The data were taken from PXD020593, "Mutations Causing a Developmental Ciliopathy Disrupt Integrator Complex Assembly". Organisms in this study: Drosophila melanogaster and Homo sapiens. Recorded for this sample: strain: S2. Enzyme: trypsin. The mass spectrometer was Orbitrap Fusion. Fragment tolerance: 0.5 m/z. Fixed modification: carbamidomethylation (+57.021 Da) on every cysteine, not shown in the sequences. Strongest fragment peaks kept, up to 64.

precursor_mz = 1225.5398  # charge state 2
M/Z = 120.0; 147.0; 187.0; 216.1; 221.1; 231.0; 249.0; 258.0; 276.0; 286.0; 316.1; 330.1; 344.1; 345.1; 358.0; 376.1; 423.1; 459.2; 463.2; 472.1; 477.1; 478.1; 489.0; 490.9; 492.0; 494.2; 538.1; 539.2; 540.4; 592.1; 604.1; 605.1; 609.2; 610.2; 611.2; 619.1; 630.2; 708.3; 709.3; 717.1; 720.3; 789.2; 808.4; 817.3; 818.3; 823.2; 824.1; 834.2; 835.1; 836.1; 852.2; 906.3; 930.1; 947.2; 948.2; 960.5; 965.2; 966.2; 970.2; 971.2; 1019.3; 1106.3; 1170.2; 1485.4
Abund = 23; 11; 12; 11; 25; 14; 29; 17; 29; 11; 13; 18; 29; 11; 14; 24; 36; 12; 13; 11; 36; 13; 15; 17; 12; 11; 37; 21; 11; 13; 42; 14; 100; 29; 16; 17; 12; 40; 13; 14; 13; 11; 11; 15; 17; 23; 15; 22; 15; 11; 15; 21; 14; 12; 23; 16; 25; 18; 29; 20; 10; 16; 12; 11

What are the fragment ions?
147.0 [y1], 276.0 [y2], 423.1 [y3], 538.1 [y4], 609.2 [y5], 708.3 [y6], 823.2 [y7], 970.2 [y8], 1485.4 [y13], 249.0 [b2], 477.1 [b4], 852.2 [b7], 965.2 [b8], 258.0 [y2-H2O], 592.1 [y5-NH3], 231.0 [b2-H2O], 344.1 [b3-H2O], 459.2 [b4-H2O], 619.1 [b5-H2O], 720.3 [b6-H2O], 834.2 [b7-H2O], 947.2 [b8-H2O], 948.2 [b8-NH3], 1019.3 [b9-NH3], 221.1 [a2], 478.1 [b4 isotope], 610.2 [y5 isotope], 709.3 [y6 isotope], 824.1 [y7 isotope], 966.2 [b8 isotope], 971.2 [y8 isotope]

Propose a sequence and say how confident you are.
* FTIDCTNIAEDSIM[Oxidation]DVADFEK (0.99)

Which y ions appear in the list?
y1, y2, y3, y4, y5, y6, y7, y8 and y13.